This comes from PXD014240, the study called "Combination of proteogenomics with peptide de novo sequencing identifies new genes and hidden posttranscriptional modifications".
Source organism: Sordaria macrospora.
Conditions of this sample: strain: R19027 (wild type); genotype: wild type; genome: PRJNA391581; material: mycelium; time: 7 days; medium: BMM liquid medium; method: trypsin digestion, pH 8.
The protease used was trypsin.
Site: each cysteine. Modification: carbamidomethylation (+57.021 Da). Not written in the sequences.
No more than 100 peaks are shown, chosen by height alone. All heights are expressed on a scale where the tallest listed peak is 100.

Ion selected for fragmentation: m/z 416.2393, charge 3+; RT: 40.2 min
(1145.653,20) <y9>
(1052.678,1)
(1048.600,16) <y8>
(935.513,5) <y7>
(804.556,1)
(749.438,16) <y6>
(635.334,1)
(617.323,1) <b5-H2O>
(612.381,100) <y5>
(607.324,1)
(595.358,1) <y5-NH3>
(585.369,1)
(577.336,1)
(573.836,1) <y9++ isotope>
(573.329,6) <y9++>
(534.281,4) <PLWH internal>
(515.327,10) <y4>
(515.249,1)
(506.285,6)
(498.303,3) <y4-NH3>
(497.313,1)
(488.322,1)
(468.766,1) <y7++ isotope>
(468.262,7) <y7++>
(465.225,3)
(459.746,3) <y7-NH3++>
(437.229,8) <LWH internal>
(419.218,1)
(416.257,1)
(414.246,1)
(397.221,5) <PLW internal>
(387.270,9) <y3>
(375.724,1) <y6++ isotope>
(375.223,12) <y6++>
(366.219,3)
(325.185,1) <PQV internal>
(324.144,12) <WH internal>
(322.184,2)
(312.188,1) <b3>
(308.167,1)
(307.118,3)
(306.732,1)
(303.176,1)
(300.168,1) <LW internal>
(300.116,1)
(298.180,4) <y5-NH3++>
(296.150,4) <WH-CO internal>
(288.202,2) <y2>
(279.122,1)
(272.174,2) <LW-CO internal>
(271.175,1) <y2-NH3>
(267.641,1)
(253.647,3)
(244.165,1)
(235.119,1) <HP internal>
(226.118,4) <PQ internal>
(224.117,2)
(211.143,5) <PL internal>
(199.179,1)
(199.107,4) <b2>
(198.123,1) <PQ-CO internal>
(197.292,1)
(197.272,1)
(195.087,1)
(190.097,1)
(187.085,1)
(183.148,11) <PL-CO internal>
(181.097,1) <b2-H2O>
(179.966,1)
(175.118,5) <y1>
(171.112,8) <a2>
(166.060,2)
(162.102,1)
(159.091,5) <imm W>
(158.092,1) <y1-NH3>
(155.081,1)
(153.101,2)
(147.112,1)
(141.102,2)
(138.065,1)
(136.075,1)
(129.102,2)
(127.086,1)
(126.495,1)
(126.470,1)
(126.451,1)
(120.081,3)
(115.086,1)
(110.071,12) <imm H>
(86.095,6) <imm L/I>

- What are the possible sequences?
  TPLWHPQVLR
Certainty: very high, 99%

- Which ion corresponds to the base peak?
  The annotation at m/z 612.381 is y5, which stands for the last 5 residues (PQVLR), charge 1+.

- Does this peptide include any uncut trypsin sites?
  No, none.